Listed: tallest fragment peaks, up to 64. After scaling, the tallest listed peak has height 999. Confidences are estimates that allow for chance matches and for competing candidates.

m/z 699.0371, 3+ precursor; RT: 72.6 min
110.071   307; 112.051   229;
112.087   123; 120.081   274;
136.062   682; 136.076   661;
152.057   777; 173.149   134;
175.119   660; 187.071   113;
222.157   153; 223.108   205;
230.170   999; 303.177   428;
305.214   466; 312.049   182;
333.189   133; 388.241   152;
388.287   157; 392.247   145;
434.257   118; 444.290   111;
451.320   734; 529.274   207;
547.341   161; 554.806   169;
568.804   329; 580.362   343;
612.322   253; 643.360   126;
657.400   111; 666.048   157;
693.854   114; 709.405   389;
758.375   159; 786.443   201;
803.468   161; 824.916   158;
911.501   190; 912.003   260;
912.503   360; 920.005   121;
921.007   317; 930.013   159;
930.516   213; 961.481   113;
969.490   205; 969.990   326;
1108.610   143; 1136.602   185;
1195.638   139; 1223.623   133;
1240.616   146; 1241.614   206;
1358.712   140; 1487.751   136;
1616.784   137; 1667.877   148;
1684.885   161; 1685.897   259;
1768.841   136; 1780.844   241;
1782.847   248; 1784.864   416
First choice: [TMTpro]-RVNEFGESYEEK[TMTpro]
Assignment confidence: very high
Also possible: -
Modified residues: a TMTpro tag on the N-terminus and a TMTpro tag on K12
Error: +0.8 ppm
Cleavages seen: 6 of 11
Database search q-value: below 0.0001
From protein: Lipid scramblase CLPTM1L (CLPTM1L, Q96KA5)
Protein's organism: Homo sapiens
Order not shown by the fragments: R1-E4, F5-E7
Ion assignments: {"112.09": "Imm-R-17", "120.08": "Imm-F", "136.08": "Imm-Y", "305.21": "whole tag", "451.32": "y1", "568.80": "b7^2", "580.36": "y2", "612.32": "b8^2", "657.40": "b3-17", "693.85": "b9^2", "709.41": "y3", "758.38": "b10^2", "786.44": "b4-17", "803.47": "b4", "1108.61": "a7", "1136.60": "b7", "1195.64": "a8", "1223.62": "b8", "1616.78": "y11-18"}

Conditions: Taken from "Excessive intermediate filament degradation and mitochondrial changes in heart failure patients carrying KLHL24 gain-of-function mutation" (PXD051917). The material is from Homo sapiens. The peptides come from proteins digested with trypsin. How were the spectra acquired? On Orbitrap Exploris 480, using HCD.